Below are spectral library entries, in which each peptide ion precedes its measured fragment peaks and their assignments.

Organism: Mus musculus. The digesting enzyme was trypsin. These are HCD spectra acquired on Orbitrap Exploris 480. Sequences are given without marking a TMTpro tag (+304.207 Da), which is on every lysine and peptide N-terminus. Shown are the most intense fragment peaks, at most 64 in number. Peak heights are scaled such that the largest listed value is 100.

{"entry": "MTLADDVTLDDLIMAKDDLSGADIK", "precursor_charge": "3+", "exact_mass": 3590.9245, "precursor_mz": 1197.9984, "mass": [101.072, 110.072, 120.082, 136.076, 158.093, 175.120, 201.124, 230.171, 232.178, 233.181, 258.110, 274.188, 305.215, 388.289, 403.231, 405.279, 408.261, 418.300, 433.274, 436.257, 451.322, 459.257, 531.291, 533.340, 537.305, 548.376, 561.334, 564.407, 576.304, 632.406, 644.376, 650.390, 660.404, 679.435, 721.428, 772.435, 788.463, 807.494, 823.435, 836.456, 889.507, 894.526, 901.478, 917.506, 949.462, 951.482, 980.990, 1007.611, 1016.557, 1017.058, 1030.515, 1030.584, 1050.552, 1122.640, 1143.596, 1143.668, 1151.598, 1191.981, 1205.582, 1271.664, 1272.665, 1342.702, 1343.703, 1494.740], "rel": [12, 31, 15, 14, 16, 80, 13, 100, 13, 26, 19, 50, 75, 37, 14, 21, 11, 22, 70, 38, 89, 12, 18, 14, 28, 54, 79, 48, 15, 17, 16, 26, 57, 14, 22, 27, 32, 15, 11, 27, 11, 12, 30, 60, 11, 51, 19, 15, 11, 18, 23, 42, 25, 12, 21, 16, 14, 12, 12, 12, 15, 25, 29, 14], "assignment": ["", "", "", "", "", "", "", "", "", "", "", "", "whole tag", "", "", "", "a1", "", "", "b1", "y1", "", "", "", "b2", "", "", "y2", "", "", "", "b3", "", "y3", "b4", "", "", "y5", "", "b5", "", "y6", "", "", "", "b6", "", "y7", "", "", "", "", "b7", "y8", "", "", "b8", "prec-18(3+)", "", "", "", "", "", "b11"]}
Estimated probability: 90%

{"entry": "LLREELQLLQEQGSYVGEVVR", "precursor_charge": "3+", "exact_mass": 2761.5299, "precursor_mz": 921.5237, "mass": [101.072, 102.056, 110.072, 120.082, 136.076, 175.120, 230.171, 240.099, 242.151, 257.162, 258.109, 274.188, 286.141, 305.215, 322.188, 373.257, 418.300, 451.322, 459.292, 473.290, 559.322, 579.865, 593.862, 636.407, 650.404, 658.391, 692.949, 706.947, 715.460, 756.979, 770.976, 799.504, 821.455, 835.498, 899.530, 908.488, 915.847, 928.039, 928.546, 945.573, 962.550, 965.510, 971.554, 1041.631, 1058.658, 1076.542, 1093.568, 1158.723, 1169.691, 1186.717, 1204.599, 1222.611, 1271.807, 1292.700, 1299.801, 1301.210, 1303.716, 1317.715, 1333.645, 1350.670, 1384.895, 1412.886, 1463.755, 1576.842], "rel": [19, 10, 20, 14, 24, 62, 14, 8, 10, 9, 10, 8, 13, 12, 14, 25, 11, 12, 9, 20, 38, 22, 100, 27, 80, 19, 9, 44, 10, 9, 42, 9, 21, 25, 13, 22, 16, 8, 26, 9, 9, 78, 8, 10, 10, 20, 46, 8, 9, 21, 8, 51, 17, 11, 16, 30, 75, 9, 22, 41, 13, 14, 25, 9], "assignment": ["imm(Q)", "imm(E)", "", "", "imm(Y)", "y1", "", "internal QE-18", "internal LQ", "y2-17", "internal QE", "y2", "internal VGE", "whole tag", "", "y3", "b1", "", "", "b5(2+)", "y5", "", "b7(2+)", "", "b8(2+)", "y6", "", "b9(2+)", "", "", "b10(2+)", "b4-17", "y7", "b11(2+)", "b12(2+)", "y8", "prec-17(3+)", "b13(2+)", "b5-17", "b5", "b14-18(2+)", "y9", "b14(2+)", "b6-17", "b6", "y10-17", "y10", "a7", "b7-17", "b7", "y11-18", "y11", "a8", "", "b8", "", "", "", "y12-17", "y12", "a9", "b9", "y13", "y14"]}
Estimated probability: 99%